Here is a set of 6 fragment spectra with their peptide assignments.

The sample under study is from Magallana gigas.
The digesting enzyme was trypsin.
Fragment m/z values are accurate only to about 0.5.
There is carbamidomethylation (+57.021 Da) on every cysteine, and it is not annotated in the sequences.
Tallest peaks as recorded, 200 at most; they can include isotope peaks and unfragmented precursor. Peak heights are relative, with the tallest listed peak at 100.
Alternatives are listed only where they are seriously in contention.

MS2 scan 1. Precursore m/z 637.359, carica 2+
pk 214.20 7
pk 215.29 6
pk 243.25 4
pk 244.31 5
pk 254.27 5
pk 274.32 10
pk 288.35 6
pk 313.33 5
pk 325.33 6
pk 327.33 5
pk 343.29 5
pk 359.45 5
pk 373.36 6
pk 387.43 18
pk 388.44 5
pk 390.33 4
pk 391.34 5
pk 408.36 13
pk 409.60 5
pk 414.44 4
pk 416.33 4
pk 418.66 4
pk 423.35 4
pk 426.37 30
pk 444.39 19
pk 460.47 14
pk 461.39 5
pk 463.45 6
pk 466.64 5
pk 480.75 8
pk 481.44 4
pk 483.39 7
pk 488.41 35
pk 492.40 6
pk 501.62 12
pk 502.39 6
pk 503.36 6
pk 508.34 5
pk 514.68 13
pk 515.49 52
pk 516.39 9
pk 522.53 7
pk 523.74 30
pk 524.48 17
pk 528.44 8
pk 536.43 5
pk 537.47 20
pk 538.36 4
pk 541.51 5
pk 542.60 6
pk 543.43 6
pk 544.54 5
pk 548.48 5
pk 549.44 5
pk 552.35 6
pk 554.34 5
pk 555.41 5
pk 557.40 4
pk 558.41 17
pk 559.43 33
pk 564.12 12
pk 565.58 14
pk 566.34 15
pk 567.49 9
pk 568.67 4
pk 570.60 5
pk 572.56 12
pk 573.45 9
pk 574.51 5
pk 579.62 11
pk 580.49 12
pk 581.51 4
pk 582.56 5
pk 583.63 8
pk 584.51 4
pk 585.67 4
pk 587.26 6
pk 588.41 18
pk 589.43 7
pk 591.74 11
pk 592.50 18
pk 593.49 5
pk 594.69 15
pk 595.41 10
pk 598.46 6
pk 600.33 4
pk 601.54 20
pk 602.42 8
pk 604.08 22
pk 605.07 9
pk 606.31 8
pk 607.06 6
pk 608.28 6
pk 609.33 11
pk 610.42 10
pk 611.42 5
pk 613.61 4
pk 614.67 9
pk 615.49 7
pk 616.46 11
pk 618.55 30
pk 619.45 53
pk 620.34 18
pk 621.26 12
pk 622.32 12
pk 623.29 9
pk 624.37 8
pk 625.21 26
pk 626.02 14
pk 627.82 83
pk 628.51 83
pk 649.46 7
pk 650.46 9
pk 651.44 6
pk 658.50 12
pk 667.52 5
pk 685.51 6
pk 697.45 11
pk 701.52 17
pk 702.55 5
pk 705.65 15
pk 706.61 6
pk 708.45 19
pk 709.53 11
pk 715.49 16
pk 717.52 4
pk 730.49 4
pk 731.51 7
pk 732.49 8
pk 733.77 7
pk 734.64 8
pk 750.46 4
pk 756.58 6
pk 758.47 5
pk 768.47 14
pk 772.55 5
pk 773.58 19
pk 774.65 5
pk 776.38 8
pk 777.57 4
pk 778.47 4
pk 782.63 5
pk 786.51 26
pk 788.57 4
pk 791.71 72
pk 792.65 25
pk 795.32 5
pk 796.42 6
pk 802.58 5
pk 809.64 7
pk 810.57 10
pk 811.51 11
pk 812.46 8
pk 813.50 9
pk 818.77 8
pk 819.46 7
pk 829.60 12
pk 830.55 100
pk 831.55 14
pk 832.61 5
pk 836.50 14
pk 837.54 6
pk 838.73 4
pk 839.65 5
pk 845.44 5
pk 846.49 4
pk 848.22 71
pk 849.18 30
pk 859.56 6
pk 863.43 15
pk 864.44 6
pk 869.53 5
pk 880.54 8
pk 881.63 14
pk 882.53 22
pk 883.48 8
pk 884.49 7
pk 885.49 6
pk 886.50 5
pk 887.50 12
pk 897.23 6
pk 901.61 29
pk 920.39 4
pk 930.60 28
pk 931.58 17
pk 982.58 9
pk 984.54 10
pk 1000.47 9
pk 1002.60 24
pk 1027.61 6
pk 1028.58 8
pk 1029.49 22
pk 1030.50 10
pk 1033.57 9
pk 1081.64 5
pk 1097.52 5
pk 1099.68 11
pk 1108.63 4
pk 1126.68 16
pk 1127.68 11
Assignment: GTITAGDVATIVR (near certain, 99%)
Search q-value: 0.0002
What each peak is: a3 = 244.31; b3-H2O = 254.27; y2 = 274.32; b4 = 373.36; y3 or y7(2+) = 387.43; b5-H2O = 426.37; b5 = 444.39; y4 = 488.41; y11(2+) = 558.41; y5 = 559.43; b7 = 616.46; prec-H2O(2+) = 628.51; y6 = 658.50; b8-H2O = 697.45; b8 = 715.49; b9-H2O = 768.47; y7 = 773.58; y7 isotope = 774.65; b9 = 786.51; y8-NH3 = 813.50; y8 = 830.55; y8 isotope = 831.55; b10-H2O = 869.53; b10 = 887.50; y9 = 901.61; b11-H2O = 982.58; y10 = 1002.60; b12-H2O = 1081.64; b12 = 1099.68

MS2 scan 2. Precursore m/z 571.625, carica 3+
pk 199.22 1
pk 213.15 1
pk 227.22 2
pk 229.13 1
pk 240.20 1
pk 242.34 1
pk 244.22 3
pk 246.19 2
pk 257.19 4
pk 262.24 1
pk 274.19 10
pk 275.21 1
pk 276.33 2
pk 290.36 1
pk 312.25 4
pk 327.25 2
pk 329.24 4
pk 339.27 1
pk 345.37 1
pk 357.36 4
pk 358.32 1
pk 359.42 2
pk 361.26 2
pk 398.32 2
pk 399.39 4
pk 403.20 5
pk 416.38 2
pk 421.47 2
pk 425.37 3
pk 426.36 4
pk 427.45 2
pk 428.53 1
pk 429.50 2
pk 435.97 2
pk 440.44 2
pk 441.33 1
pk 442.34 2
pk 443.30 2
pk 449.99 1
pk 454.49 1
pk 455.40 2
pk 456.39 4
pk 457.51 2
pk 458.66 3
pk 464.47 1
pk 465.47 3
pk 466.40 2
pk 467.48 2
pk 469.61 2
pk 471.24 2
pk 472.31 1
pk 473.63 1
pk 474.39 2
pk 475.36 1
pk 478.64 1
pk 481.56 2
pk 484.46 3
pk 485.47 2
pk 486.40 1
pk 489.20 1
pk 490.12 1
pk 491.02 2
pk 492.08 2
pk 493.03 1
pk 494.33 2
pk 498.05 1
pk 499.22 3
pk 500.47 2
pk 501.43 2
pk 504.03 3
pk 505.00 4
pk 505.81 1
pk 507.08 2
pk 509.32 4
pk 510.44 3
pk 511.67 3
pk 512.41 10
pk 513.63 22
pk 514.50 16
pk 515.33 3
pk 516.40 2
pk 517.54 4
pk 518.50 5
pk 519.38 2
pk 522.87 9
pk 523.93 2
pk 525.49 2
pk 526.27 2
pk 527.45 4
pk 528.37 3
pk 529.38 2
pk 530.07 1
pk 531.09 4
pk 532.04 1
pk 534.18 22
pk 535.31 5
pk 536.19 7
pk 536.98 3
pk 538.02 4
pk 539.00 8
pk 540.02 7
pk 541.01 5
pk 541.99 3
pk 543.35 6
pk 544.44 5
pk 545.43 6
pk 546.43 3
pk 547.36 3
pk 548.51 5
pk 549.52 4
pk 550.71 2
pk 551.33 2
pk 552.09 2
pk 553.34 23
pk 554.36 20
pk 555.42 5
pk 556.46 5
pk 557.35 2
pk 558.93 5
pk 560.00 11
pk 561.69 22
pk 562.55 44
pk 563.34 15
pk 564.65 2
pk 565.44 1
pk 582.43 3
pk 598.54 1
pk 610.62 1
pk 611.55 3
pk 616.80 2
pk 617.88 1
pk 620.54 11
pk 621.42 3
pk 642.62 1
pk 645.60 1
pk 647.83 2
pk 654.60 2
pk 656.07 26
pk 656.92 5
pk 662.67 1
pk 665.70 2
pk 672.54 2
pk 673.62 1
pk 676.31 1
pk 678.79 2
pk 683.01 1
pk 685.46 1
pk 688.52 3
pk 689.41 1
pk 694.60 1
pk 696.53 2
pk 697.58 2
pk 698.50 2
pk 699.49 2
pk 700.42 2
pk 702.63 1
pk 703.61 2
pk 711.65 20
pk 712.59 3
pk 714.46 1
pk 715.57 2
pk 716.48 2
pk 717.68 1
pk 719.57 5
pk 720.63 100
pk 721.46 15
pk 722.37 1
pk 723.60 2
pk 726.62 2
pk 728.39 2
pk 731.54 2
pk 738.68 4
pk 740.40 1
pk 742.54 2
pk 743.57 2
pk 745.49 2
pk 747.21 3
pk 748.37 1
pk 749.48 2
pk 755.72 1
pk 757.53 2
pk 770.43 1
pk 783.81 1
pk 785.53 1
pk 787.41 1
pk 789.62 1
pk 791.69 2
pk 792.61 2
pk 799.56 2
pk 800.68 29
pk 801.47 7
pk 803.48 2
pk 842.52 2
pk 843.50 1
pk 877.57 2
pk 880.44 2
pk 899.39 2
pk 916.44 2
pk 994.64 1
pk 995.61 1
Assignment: ICEAVDNNTNPKPIK (near certain, 99%)
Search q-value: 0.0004
What each peak is: b2 = 274.19; y3 = 357.36; b3 = 403.20; y9(2+) = 513.63; y14(3+) = 534.18; y5 = 582.43; y11(2+) = 620.54; y12(2+) = 656.07; y6 = 696.53; y13-H2O(2+) = 711.65; y13(2+) = 720.63; y14(2+) = 800.68; b8 = 916.44

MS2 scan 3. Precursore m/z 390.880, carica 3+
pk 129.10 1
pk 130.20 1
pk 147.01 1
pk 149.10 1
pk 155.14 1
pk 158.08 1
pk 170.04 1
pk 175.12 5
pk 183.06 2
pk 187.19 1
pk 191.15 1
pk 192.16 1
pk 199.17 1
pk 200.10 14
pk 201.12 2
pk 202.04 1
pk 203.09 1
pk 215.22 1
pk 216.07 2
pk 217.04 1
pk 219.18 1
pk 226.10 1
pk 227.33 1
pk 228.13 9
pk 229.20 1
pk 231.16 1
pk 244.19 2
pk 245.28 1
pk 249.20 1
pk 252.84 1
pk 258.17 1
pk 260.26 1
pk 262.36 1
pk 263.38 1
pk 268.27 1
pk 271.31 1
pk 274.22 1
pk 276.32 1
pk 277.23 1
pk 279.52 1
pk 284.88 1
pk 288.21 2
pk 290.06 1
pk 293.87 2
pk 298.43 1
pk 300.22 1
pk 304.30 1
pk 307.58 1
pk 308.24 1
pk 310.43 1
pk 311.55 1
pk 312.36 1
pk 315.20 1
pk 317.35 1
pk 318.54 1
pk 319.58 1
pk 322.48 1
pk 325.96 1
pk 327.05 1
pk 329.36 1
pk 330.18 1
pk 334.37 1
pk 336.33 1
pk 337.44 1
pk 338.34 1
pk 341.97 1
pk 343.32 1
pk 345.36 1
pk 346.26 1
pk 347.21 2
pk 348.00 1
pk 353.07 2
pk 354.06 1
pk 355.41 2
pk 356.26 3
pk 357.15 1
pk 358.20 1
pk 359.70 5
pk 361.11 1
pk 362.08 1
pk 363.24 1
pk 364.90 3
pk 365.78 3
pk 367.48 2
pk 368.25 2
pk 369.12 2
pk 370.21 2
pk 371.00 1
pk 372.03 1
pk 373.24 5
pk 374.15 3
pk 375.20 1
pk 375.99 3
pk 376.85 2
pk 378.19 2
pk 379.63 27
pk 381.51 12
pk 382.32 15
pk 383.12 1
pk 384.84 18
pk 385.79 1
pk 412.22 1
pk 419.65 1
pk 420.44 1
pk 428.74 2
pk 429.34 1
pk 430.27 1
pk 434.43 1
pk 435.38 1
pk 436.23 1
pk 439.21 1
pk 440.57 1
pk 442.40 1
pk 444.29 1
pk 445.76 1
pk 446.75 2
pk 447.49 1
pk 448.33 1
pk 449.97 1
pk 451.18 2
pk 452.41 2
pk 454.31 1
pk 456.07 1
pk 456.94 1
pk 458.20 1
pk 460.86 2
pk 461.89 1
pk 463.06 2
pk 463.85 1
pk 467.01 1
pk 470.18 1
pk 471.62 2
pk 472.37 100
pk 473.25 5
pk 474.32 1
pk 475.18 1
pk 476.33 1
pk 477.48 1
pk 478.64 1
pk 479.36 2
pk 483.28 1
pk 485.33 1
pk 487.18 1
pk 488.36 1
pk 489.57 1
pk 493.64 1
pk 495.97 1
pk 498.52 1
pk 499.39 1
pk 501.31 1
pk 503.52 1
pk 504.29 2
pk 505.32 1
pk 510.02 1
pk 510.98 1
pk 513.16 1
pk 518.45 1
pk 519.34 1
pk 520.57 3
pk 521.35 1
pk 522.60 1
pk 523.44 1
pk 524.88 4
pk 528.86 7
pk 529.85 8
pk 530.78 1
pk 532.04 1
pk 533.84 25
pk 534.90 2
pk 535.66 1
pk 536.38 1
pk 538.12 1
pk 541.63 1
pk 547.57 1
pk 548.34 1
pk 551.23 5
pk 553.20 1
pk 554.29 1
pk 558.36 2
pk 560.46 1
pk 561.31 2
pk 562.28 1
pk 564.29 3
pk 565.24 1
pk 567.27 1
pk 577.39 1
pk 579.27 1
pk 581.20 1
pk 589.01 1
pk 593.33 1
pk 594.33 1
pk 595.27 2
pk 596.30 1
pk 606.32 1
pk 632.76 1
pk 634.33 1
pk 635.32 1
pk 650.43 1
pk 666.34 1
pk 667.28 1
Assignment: NLSQSHPLFK (near certain, 99%)
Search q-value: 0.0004
What each peak is: a2 = 200.10; b2 = 228.13; y2 = 293.87; b7(2+) = 382.32; prec-H2O(3+) = 384.84; y7(2+) = 428.74; y8(2+) = 472.37; b5 = 529.85; b5 isotope = 530.78

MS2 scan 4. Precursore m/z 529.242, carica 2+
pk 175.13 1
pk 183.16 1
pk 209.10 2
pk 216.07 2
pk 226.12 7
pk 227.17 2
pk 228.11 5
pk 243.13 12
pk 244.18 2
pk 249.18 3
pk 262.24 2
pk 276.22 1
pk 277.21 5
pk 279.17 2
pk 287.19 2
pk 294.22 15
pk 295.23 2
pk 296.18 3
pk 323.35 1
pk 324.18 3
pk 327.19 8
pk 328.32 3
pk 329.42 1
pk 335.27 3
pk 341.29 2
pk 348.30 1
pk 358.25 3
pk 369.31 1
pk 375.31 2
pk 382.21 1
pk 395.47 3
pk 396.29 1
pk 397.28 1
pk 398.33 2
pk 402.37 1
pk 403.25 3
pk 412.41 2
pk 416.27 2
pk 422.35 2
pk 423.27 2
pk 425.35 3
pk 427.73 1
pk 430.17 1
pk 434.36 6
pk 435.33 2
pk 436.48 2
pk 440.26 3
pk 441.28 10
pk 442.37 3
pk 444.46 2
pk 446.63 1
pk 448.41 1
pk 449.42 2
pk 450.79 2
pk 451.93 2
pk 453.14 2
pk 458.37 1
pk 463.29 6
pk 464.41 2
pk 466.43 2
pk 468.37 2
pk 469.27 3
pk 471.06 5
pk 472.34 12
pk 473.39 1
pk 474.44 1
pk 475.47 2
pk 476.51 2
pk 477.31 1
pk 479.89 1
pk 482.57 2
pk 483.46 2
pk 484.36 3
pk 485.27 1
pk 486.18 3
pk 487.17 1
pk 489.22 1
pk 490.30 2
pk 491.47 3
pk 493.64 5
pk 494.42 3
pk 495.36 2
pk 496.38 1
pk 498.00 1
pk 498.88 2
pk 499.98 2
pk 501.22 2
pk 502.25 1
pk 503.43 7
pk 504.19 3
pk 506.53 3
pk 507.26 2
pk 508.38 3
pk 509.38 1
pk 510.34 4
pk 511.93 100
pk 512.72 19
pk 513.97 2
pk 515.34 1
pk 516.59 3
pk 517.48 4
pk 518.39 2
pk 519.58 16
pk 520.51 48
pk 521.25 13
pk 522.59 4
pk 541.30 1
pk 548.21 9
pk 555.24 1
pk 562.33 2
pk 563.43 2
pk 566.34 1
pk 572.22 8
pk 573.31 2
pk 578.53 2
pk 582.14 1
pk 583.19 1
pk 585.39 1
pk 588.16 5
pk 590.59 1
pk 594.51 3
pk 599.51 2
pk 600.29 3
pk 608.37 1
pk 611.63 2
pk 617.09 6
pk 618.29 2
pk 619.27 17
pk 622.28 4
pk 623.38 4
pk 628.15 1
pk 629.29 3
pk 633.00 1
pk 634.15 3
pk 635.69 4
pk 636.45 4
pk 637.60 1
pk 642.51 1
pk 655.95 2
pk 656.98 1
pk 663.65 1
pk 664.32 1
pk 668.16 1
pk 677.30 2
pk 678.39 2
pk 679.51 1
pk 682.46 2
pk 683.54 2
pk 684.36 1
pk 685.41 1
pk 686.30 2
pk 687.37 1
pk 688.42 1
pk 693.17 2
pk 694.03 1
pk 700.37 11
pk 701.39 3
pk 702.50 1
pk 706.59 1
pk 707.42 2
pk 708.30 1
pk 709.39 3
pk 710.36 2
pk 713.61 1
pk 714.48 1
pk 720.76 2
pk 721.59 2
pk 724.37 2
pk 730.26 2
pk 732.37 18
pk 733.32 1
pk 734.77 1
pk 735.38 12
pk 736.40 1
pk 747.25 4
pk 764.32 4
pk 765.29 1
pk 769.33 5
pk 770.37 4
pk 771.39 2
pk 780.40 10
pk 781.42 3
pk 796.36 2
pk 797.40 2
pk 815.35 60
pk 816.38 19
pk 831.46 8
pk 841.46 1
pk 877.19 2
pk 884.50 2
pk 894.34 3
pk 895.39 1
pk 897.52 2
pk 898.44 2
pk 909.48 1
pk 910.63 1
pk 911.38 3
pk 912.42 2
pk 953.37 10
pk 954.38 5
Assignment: NQDQMFFK (near certain, 99%)
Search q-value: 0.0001
What each peak is: b2-NH3 = 226.12; b2 = 243.13; y2-NH3 = 277.21; y2 = 294.22; y3-H2O = 423.27; y3 = 441.28; y3 isotope = 442.37; b4-NH3 = 469.27; y7(2+) = 472.34; b4 = 486.18; b4 isotope = 487.17; prec-H2O(2+) = 520.51; y4 = 572.22; y4 isotope = 573.31; b5-NH3 = 600.29; y5 = 700.37; y5 isotope = 701.39; b6-NH3 = 747.25; b6 = 764.32; b6 isotope = 765.29; y6-H2O = 797.40; y6 = 815.35; y6 isotope = 816.38; b7-NH3 = 894.34; b7-NH3 isotope = 895.39; b7 = 911.38; b7 isotope = 912.42

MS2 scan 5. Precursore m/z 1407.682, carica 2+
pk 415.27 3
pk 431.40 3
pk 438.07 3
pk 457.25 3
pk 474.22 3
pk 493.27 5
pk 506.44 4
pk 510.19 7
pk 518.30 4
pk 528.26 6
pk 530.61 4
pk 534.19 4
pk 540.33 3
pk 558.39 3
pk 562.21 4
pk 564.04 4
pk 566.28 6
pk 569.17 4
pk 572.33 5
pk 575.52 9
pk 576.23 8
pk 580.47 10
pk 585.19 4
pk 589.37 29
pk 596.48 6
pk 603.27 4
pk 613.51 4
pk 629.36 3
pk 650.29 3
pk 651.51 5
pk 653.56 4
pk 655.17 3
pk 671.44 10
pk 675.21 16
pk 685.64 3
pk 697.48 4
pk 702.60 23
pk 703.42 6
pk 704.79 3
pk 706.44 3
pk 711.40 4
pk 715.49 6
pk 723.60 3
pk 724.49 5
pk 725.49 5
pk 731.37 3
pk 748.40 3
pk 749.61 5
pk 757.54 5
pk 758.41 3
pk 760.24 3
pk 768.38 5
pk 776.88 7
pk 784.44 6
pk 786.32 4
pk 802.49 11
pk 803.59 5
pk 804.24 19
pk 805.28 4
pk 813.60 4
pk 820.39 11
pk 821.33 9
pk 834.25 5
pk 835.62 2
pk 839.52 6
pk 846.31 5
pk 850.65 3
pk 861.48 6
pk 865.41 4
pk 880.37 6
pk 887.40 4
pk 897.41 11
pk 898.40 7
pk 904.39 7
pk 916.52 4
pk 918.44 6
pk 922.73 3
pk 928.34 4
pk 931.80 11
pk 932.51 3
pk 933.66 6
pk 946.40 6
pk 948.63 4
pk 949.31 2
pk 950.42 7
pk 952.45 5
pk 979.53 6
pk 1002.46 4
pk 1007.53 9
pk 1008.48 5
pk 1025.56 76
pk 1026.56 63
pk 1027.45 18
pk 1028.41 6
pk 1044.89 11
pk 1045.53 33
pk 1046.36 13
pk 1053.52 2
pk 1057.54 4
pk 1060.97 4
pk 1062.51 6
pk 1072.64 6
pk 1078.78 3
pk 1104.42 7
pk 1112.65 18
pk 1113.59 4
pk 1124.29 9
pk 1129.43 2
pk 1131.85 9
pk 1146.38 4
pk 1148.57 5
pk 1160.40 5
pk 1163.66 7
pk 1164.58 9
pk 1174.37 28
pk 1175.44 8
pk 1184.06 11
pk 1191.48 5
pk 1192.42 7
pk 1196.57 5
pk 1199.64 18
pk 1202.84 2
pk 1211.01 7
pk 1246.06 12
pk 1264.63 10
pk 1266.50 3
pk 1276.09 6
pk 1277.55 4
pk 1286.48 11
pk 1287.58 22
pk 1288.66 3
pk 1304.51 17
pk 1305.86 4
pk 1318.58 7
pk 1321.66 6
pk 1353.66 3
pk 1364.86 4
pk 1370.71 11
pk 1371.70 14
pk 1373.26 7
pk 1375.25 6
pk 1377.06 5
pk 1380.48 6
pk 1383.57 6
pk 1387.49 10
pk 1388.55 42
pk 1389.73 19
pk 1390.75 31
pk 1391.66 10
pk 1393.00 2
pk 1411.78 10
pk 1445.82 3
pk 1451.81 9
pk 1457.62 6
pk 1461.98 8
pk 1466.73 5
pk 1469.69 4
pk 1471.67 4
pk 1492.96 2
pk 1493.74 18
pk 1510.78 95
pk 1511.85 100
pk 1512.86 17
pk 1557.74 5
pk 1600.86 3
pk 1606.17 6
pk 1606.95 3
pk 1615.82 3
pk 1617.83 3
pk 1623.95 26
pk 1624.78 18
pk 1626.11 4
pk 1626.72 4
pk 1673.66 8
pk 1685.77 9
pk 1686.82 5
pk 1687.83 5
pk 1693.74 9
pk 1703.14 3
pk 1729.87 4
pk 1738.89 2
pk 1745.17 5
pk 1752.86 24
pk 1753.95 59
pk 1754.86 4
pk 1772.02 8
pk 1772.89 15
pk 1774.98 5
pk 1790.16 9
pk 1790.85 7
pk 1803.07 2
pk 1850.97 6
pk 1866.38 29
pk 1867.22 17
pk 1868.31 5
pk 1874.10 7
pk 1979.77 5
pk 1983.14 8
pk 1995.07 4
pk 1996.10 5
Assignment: QDDGEFEQLEITPLSSPPELPDVMK (very likely, 90%)
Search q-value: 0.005
What each peak is: b5-NH3 = 528.26; y5-NH3 = 572.33; y5 = 589.37; b6-NH3 = 675.21; y6 = 702.60; y6 isotope = 703.42; b7-NH3 = 804.24; b7-NH3 isotope = 805.28; b7 = 821.33; b8 = 949.31; y9-H2O = 1007.53; y9 = 1025.56; y9 isotope = 1026.56; b9-NH3 = 1045.53; b9-NH3 isotope = 1046.36; b9 = 1062.51; y10 = 1112.65; y10 isotope = 1113.59; b10-NH3 = 1174.37; b10-NH3 isotope = 1175.44; b10 = 1191.48; y11 = 1199.64; y23(2+) or b11-H2O = 1286.48; b11-NH3 = 1287.58; b11-NH3 isotope = 1288.66; b11 = 1304.51; b12-NH3 = 1388.55; b12-NH3 isotope = 1389.73; y14-NH3 = 1493.74; y14 = 1510.78; y14 isotope = 1511.85; b14 = 1615.82; y15 = 1623.95; y15 isotope = 1624.78; b15-NH3 = 1685.77; b15-NH3 isotope = 1686.82; y16 = 1752.86; b16-NH3 = 1772.89

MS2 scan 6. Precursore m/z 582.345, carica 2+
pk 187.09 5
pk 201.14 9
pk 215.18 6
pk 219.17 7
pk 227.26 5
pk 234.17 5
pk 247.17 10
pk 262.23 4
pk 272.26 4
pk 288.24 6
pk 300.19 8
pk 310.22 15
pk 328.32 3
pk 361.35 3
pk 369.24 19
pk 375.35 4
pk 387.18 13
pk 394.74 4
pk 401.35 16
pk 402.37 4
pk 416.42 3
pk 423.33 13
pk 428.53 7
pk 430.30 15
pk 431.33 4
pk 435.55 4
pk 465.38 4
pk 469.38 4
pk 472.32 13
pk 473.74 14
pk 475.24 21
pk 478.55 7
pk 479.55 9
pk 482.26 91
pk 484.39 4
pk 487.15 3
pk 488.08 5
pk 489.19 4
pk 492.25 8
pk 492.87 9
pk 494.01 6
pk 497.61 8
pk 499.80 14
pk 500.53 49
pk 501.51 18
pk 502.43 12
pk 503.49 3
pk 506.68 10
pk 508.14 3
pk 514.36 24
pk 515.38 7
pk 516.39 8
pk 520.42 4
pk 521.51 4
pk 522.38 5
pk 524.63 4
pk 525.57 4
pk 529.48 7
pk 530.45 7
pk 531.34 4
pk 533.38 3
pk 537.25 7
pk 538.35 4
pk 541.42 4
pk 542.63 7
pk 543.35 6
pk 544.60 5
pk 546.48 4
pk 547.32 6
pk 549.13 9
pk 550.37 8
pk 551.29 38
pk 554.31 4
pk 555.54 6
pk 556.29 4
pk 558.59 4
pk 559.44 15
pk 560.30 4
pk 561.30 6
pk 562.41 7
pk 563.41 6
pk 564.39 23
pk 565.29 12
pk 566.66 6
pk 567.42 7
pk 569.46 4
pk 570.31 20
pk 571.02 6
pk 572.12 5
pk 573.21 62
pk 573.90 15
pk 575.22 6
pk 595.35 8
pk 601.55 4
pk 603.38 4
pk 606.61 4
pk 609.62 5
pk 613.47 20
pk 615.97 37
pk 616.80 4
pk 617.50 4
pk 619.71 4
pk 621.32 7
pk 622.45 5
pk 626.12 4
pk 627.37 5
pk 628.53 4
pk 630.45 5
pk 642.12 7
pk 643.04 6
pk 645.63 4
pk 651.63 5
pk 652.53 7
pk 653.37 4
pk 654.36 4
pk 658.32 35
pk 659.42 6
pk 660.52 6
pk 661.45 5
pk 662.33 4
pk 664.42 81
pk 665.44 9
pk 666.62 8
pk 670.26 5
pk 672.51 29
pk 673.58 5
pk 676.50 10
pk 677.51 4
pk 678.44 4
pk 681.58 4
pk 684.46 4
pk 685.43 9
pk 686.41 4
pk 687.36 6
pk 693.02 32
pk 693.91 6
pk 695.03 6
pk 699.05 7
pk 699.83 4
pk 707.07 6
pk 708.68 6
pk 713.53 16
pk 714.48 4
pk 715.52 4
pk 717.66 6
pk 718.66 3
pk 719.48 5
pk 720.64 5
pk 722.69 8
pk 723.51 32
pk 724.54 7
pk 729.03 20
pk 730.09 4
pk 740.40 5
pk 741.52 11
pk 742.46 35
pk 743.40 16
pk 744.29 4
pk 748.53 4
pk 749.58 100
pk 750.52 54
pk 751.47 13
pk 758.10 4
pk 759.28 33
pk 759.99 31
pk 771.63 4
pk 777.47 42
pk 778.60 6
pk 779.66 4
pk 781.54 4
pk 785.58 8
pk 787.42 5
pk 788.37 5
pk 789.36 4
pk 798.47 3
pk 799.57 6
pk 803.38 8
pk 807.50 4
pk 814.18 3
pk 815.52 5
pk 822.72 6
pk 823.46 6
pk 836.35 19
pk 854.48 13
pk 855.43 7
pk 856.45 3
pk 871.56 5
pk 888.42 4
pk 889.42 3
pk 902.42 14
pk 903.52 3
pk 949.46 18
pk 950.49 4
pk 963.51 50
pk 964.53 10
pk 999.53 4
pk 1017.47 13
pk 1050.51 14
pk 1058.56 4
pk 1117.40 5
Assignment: LSWLIQIYK (near certain, 99%)
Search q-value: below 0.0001
What each peak is: b2 = 201.14; y2 = 310.22; b3-H2O = 369.24; b3 = 387.18; y3 = 423.33; a4 = 472.32; y7(2+) or b4-H2O = 482.26; y4 = 551.29; prec-H2O(2+) = 573.21; b5-H2O = 595.35; b5 = 613.47; y5 = 664.42; y5 isotope = 665.44; b6 = 741.52; y6 = 777.47; y6 isotope = 778.60; b7 = 854.48; b7 isotope = 855.43; y7 = 963.51; y7 isotope = 964.53; b8-H2O = 999.53; b8 = 1017.47; y8 = 1050.51